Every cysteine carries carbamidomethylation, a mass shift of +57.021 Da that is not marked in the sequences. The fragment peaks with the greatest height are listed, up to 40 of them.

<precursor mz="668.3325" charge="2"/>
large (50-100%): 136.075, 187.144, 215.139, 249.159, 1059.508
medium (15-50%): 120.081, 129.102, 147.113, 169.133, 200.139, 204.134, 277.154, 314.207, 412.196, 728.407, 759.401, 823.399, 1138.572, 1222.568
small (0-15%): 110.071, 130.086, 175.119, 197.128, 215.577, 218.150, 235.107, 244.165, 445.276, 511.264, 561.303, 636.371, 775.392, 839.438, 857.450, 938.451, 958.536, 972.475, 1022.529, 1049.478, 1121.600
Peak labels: y1-H2O+ (129.102), y1-NH3+ (130.086), imm Y (136.075), y1+ (147.113), y2-H2O+ (200.139), y2+ (218.150), a2+ (249.159), b2+ (277.154), internal PWQ (412.196), y4+ (445.276), internal PWQV (511.264), y6+ (728.407), y7-H2O+ (839.438), y7+ (857.450), y8+ (972.475), y9+ (1059.508), y10+ (1222.568)
Sequence: IYSDEPWQVAK (prob. 99%)
Mods: none
Error: -0.2 ppm
Cleavages seen: 8 of 10
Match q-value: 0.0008
Neutral mass: 1334.650 Da
Order not fixed by the main ion series: P6-W7, Q8-V9
Further peaks fit a co-eluting peptide: TLVAKPDM(ox)LFGK, charge 2, m/z 668.37; its peaks: y2+ (204.134), b2+ (215.139), b3+ (314.207), y7+ (823.399), y9+ (1022.529), y10+ (1121.600)

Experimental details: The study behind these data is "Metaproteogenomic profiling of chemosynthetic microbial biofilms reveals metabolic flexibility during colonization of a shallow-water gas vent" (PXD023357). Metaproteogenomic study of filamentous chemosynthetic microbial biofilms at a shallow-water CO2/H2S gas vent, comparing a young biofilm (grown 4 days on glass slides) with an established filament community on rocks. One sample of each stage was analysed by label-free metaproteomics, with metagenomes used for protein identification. Proteins were cut into peptides with trypsin.